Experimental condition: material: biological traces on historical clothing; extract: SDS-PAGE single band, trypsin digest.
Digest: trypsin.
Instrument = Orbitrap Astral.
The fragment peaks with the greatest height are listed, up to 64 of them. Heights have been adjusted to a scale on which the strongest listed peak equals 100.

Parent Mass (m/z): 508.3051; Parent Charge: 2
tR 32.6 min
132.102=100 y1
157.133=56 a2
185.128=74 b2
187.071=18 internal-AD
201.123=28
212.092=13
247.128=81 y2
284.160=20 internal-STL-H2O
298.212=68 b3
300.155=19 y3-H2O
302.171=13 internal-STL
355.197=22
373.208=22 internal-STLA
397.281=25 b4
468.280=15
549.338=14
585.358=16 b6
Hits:
- AILVSTLADI - 0.50
- AILVSTLADL - 0.50
Measured neutral mass: 1014.596 Da